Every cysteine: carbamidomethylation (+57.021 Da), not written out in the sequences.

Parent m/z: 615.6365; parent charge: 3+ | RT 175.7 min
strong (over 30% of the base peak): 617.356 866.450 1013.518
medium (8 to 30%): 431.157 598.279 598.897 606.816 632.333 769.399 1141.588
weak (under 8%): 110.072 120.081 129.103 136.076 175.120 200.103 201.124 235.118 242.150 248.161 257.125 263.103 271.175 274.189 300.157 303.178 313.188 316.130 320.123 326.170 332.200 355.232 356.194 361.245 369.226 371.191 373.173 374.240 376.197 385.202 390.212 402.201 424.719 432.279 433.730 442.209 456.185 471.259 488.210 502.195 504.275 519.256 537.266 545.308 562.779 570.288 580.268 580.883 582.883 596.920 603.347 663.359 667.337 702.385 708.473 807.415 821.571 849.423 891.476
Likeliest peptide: EGFDALAQFPHSLEQR
How sure: very strong, 99%
Modifications: none | Theoretical neutral mass: 1843.8853 Da | Mass error: +1.3 ppm | Bonds covered: 10 of 15 | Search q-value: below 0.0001 | Protein match: Ribosome assembly factor mrt4 (BN1205_079040, B6KAM6) | Position in protein: 145-160 | Order not fixed by the main ion series: E1-A5, L13-E14
Matched peaks:
- y1, 175.120
- y2, 303.178
- y4, 545.308
- y5, 632.333
- y6, 769.399
- y6^2, 385.202
- y7, 866.450
- y7^2, 433.730
- y8, 1013.518
- y9, 1141.588
- y10^2, 606.816
- y11^2, 663.359
- y6-H2O^2, 376.197
- y7-NH3, 849.423
- y7-H2O^2, 424.719
- y9-NH3^2, 562.779
- b3-H2O, 316.130
- b4-H2O, 431.157
- b5-H2O, 502.195
- b11-H2O^2, 598.279
- internal AQ, 200.103
- internal SL, 201.124
- internal PH, 235.118
- internal FD, 263.103
- internal DAL, 300.157
- internal LAQ, 313.188
- internal GFD, 320.123
- Imm-H, 110.072
- Imm-F, 120.081

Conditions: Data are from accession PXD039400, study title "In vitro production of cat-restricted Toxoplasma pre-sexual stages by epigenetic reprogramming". The study covers Homo sapiens and Toxoplasma gondii RH. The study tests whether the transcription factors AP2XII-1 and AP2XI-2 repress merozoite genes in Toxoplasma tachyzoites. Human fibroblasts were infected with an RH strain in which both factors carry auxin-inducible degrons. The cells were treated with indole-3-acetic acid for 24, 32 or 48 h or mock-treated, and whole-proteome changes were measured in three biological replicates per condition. Sample details: strain: RH AP2XII-1 mAID / AP2XI-2 mAID; material: infected human foreskin fibroblast cells; genotype: AP2XII-1 and AP2XI-2 conditional double knockdown (auxin-inducible degron); treatment: indole-3-acetic acid (AP2 depletion); time: 48 h; medium: DMEM with 10% fetal bovine serum. Enzyme used for proteolysis: trypsin. Instrument of acquisition: Q Exactive HF.